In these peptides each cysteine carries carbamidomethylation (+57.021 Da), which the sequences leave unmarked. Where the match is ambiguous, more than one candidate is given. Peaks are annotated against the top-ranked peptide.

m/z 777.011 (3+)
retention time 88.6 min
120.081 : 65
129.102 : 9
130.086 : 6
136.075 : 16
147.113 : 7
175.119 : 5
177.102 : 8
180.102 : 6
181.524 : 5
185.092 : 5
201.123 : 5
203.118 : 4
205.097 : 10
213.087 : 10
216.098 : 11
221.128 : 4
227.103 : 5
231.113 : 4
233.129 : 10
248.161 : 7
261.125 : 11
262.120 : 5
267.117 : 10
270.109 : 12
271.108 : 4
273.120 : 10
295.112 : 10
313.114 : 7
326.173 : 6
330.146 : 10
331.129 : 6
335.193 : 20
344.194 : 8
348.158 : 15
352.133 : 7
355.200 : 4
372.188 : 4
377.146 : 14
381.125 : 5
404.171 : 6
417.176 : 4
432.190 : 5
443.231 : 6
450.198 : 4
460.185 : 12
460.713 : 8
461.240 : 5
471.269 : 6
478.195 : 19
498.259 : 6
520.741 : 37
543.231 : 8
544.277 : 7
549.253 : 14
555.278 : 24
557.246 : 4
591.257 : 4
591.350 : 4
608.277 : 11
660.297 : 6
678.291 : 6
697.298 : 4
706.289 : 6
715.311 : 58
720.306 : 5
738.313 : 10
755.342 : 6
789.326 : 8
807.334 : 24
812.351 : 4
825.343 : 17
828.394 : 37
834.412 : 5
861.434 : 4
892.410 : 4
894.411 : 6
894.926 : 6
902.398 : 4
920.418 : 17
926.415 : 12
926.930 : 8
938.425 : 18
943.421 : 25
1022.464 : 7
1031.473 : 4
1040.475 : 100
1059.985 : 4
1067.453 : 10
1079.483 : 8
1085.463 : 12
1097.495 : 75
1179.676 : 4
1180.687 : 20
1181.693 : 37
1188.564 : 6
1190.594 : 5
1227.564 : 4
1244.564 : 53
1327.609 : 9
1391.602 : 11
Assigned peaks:
| m/z | ion |
|---|---|
| 147.113 | y1 +K |
| 248.161 | y2 +T |
| 335.193 | y3 +S |
| 498.259 | y4 +Y |
| 555.278 | y5 +G |
| 715.311 | y6 +C |
| 828.394 | y7 +I |
| 943.421 | y8 +D |
| 1040.475 | y9 +P |
| 520.741 | y9^2+ |
| 1097.495 | y10 +G |
| 549.253 | y10^2+ |
| 1244.564 | y11 +F |
| 1391.602 | y12 +M[+15.9949] |
| 926.415 | y16^2+ |
| 205.097 | b2 +FG |
| 262.120 | b3 +G |
| 377.146 | b4 +D |
| 478.195 | b5 +T |
| 738.313 | b7 +PY |
| 825.343 | b8 +S |
| 938.425 | b9 +I |
| 1085.463 | b10 +M[+15.9949] |
| 129.102 | y1-H2O |
| 130.086 | y1-NH3 |
| 697.298 | y6-H2O |
| 1022.464 | y9-H2O |
| 1079.483 | y10-H2O |
| 1327.609 | y12-CH4SO |
| 460.185 | b5-H2O |
| 720.306 | b7-H2O |
| 807.334 | b8-H2O |
| 920.418 | b9-H2O |
| 1067.453 | b10-H2O |
| 177.102 | a2 |
| 450.198 | a5 |
| 185.092 | int. PD-CO |
| 201.123 | int. SI |
| 213.087 | int. PD |
| 233.129 | int. PY-CO |
| 261.125 | int. PY |
| 267.117 | int. M[+15.9949]F-CO |
| 270.109 | int. GPD |
| 295.112 | int. M[+15.9949]F |
| 326.173 | int. PDI |
| 330.146 | int. PYS-H2O |
| 348.158 | int. PYS |
| 352.133 | int. M[+15.9949]FG |
| 381.125 | int. CGY |
| 417.176 | int. FGPD |
| 461.240 | int. PYSI |
| 608.277 | int. PYSIM[+15.9949] |
| 706.289 | int. PDICGY |
| 755.342 | int. PYSIM[+15.9949]F |
| 120.081 | F immonium |
| 136.075 | Y immonium |
Top candidate: FGGDTPYSIM[+15.9949]FGPDICGYSTK
Chance of being right: 0.99
Molecular formula: C104H149N23O34S2
Cleavages seen: 18 of 20
Source protein: Calreticulin (KIW84_064128, A0A9D4WAS3)
Order not fixed by the main ion series: F1-G2, P6-Y7

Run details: The sample was sourced from Lathyrus oleraceus. Experimental condition: material: chloroplast membrane fraction; extract: sucrose gradient membrane fraction, in-gel tryptic digest. Proteins were cut into peptides with trypsin. Mass spectrometer used: Orbitrap Eclipse.